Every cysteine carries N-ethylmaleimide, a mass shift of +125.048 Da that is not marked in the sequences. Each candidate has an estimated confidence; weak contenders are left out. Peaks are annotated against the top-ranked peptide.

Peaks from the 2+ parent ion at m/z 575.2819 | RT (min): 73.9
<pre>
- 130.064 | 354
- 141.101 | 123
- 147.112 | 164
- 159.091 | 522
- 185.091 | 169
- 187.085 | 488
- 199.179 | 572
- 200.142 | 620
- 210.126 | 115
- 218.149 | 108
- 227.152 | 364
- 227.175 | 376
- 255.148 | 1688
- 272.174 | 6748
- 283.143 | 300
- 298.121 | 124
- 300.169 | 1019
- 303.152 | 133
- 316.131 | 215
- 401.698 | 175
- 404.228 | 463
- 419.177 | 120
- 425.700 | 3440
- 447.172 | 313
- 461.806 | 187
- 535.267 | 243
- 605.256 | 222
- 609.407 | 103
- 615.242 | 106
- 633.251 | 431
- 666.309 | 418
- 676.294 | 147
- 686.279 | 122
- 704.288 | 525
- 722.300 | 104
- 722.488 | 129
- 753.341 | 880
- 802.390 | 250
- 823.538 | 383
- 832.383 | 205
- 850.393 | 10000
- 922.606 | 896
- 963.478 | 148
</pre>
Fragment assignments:
147.112	y1 +K
218.149	y2 +A
404.228	y3 +W
535.267	y4 +M
666.309	y5 +M
753.341	y6 +S
850.393	y7 +P
425.700	y7++
963.478	y8 +I
300.169	b2 +WI
832.383	y7-H2O
272.174	a2
185.091	internal PS
298.121	internal PSM-H2O
316.131	internal PSM
447.172	internal PSMM
633.251	internal PSMMW
704.288	internal PSMMWA
159.091	immonium W
Suggested sequence: WIPSMMWAK, 0.99
PTMs: none; Mass error: -1.6 ppm; Explained intensity: 76%; Bonds covered: 8 of 8; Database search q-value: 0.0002

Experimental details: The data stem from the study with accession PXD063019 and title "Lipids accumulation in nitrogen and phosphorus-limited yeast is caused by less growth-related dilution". Organisms in this study: Yarrowia lipolytica and Rhodotorula toruloides. The sample: strain: IFO0880; material: cells; method: label-free data-dependent acquisition, Orbitrap Fusion Lumos. Protease for the digest: trypsin. The fragmentation method was HCD.